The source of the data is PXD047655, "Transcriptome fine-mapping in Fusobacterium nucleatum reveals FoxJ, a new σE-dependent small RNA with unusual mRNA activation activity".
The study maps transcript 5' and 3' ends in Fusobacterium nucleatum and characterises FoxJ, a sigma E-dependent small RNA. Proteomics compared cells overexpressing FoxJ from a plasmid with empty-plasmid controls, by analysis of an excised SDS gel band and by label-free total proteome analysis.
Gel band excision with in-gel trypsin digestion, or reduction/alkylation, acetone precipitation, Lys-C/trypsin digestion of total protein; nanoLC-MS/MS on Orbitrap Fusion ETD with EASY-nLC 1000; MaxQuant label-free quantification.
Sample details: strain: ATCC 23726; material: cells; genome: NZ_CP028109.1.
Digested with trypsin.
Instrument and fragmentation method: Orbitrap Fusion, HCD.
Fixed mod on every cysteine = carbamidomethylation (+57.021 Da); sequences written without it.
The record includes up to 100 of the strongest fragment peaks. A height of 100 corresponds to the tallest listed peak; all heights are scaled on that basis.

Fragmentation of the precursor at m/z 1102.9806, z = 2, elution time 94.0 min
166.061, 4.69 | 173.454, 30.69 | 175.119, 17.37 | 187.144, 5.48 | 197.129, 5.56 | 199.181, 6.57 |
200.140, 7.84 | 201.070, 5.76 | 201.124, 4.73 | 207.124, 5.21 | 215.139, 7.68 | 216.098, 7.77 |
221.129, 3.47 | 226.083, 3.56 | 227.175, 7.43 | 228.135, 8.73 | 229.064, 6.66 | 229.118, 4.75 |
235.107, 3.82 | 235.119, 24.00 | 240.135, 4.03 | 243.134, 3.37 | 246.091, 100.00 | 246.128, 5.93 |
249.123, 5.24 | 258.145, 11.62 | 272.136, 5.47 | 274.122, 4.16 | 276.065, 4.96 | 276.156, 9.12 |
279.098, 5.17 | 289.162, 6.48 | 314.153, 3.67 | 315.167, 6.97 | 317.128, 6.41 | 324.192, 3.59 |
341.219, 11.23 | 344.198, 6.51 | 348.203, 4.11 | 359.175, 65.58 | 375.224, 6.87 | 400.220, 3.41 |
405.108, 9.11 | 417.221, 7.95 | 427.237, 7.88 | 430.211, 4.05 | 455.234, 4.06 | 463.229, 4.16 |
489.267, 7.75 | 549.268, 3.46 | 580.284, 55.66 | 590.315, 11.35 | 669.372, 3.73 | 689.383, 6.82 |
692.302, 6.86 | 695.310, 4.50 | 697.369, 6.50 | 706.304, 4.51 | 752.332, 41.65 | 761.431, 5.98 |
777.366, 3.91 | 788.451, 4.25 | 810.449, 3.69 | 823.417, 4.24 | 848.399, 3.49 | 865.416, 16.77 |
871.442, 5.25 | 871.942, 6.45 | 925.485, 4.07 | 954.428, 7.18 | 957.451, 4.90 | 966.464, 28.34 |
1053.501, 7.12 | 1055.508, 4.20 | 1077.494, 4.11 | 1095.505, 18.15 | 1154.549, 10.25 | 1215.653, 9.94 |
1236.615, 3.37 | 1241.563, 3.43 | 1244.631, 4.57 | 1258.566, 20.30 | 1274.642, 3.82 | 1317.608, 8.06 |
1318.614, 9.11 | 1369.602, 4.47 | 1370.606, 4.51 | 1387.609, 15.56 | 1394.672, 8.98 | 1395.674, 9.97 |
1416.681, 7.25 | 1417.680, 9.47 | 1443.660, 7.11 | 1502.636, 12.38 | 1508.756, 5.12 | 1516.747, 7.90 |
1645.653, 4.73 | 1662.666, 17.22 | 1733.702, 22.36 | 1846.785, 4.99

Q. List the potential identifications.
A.
1. MNLLACDEYETIGDYQNR	99%

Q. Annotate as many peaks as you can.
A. 175.119: y1, 187.144: int TI-CO, 197.129: int TI-H2O, 199.181: int LL-CO, 200.140: int NL-CO, 215.139: int TI, 227.175: int LL, 228.135: int NL, 229.064: b2-NH3, 246.091: b2, 272.136: y2-NH3, 276.065: int CD, 279.098: int DY, 289.162: y2, 341.219: int NLL, 359.175: b3, 405.108: int CDE, 417.221: y3, 455.234: b4-NH3, 580.284: y4, 695.310: y5, 752.332: y6, 848.399: y7-NH3, 865.416: y7, 966.464: y8, 1077.494: y9-H2O, 1095.505: y9, 1258.566: y10, 1369.602: y11-H2O, 1370.606: y11-H2O M+1, 1387.609: y11, 1502.636: y12, 1645.653: y13-NH3, 1662.666: y13, 1733.702: y14, 1846.785: y15

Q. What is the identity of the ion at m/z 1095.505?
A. At m/z 1095.505: y9, corresponding to the last 9 residues (ETIGDYQNR), charge 1+.

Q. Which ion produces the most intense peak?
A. The peak at m/z 246.091 comes from b2, that is, the first 2 residues (MN), charge 1+.